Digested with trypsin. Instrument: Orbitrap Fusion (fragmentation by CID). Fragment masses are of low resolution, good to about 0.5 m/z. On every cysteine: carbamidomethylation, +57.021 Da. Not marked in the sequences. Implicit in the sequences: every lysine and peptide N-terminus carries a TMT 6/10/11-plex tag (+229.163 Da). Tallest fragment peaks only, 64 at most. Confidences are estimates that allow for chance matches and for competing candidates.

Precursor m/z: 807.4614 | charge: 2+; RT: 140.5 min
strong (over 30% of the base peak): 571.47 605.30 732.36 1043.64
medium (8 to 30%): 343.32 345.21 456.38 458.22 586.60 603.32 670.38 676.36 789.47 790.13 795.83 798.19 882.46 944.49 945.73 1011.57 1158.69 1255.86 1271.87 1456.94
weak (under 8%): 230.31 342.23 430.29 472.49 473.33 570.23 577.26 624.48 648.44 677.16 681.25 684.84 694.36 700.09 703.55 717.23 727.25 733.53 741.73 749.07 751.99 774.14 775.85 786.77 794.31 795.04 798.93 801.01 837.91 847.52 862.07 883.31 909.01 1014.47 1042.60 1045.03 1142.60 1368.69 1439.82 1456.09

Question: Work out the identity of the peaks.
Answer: 571.47 b3, 1043.64 y9, 732.36 y6, 944.49 y8, 1271.87 y11, 670.38 b4, 882.46 b6, 1158.69 y10, 1011.57 b7, 603.32 y5, 343.32 b1, 798.19 parent-H2O^2, 1255.86 b9, 456.38 b2, 1142.60 b8, 733.53 y6+i, 342.23 y3-NH3, 1439.82 b11, 883.31 b6+i, 1368.69 b10, 847.52 y7, 472.49 y4

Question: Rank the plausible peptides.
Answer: LLDVPDEMLIAR
ID confidence: 99%

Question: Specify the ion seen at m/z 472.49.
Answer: m/z 472.49 is assigned as y4, that is, the last 4 residues (LIAR), charge 1+.